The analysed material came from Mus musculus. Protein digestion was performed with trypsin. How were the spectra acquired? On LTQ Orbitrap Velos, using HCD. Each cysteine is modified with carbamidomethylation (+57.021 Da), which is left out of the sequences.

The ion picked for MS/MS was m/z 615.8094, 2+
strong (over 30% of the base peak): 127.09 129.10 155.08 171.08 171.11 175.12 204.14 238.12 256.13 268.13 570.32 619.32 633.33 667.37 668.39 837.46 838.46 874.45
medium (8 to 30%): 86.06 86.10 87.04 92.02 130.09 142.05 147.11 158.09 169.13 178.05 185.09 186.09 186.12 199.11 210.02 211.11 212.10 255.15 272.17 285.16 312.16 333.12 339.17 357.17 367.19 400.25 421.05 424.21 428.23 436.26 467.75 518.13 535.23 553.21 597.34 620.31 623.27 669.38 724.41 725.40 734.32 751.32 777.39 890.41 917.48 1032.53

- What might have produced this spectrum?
  1. TPGTPGTPSYPR	99%

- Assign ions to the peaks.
  874.45 y8, 175.12 y1, 256.13 b3, 619.32 y5, 238.12 b3-H2O, 171.11 a2, 158.09 y1-NH3, 777.39 y7, 199.11 b2, 339.17 b4-H2O, 1032.53 y10, 272.17 y2, 255.15 y2-NH3, 357.17 b4

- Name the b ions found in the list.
  b2, b3 and b4.